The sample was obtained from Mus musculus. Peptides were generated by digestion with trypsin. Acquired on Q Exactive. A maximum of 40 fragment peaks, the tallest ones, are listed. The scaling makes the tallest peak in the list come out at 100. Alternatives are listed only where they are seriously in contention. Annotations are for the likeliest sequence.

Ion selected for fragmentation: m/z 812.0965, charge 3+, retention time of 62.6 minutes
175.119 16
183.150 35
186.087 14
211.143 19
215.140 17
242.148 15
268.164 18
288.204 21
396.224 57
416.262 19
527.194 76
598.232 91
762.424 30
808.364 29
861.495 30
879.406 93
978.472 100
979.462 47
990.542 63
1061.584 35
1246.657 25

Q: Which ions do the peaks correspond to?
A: 175.12 y(1) +R, 416.26 y(3) +LQ, 762.42 y(6) +FQA, 861.50 y(7) +V, 990.54 y(8) +E, 1061.58 y(9) +A, 1246.66 y(11) +GQ, 527.19 b(4), 598.23 b(5) +A, 808.36 b(7) +PL, 879.41 b(8) +A, 978.47 b(9) +V, 183.15 int. PL-CO, 186.09 int. GQ, 211.14 int. PL, 268.16 int. AVP, 396.22 int. PLGQ

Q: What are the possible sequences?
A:
- [+42.0106]-M[+15.9949]EHAAPLAVPLGQAEVFQALQR	confident

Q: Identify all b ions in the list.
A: b4, b5, b7, b8 and b9.

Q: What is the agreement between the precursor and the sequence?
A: Compared with the calculated m/z (812.0898), the error amounts to +8.3 ppm.

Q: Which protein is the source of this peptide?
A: THO complex subunit 6 homolog (Thoc6, Q5U4D9), residues 1 to 22.